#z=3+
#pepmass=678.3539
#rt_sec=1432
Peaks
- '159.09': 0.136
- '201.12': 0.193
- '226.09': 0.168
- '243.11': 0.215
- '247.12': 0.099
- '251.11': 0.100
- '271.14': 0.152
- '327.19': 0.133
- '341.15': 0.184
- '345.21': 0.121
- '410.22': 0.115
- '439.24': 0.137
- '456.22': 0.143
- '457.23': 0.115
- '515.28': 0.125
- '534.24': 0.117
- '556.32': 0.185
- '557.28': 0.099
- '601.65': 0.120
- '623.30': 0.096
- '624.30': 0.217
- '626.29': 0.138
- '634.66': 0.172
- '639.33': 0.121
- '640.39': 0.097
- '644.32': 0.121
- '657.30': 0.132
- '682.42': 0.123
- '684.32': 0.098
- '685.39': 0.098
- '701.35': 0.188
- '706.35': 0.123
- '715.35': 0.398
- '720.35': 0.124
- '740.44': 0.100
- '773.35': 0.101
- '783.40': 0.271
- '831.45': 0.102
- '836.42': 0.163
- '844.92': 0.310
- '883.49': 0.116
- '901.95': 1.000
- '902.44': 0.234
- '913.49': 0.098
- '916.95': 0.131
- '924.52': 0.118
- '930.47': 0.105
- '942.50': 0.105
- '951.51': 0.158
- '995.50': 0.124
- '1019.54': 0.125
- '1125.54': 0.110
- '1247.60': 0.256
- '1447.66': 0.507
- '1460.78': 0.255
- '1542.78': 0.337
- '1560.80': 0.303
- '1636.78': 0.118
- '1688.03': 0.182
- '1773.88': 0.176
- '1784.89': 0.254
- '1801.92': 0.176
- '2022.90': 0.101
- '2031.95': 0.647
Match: DLGRDSKTSSAEVTIQNVI
Probability correct: 0.90
Chemical formula: C84H145N25O33 | Calculated mass: 2032.0437 Da | Precursor error: -1.9 ppm | Intensity explained: 31% | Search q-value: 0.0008 | Protein match: Adhesion G protein-coupled receptor E5 (ADGRE5, P48960) | Protein positions: 284-302 | Organism: Homo sapiens | Order taken from the database: D1-D5, S6-E12, V13-I15, V18-I19
Annotation:
m/z 901.95: b17++
m/z 715.35: b14-H2O++
m/z 1542.78: b15-H2O
m/z 844.92: b16++
m/z 1560.80: b15
m/z 1247.60: b12
m/z 1784.89: b17-H2O
m/z 624.30: b12++
m/z 836.42: b16-NH3++
m/z 626.29: b6-H2O
m/z 345.21: y3
m/z 557.28: b5

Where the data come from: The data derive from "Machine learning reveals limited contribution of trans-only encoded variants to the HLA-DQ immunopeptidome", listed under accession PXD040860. The sample analysed here came from Homo sapiens. Experimental condition: run type: fraction series; strain: IHW09052; material: HLA-homozygous B lymphoblastoid cells; medium: RPMI with 15% fetal bovine serum and sodium pyruvate; extract: HLA-DQ-bound peptides (SPVL3 antibody affinity eluate); fraction: RP-HPLC fraction 22. Measurement was carried out with no protease digestion. Data acquired on TripleTOF 5600.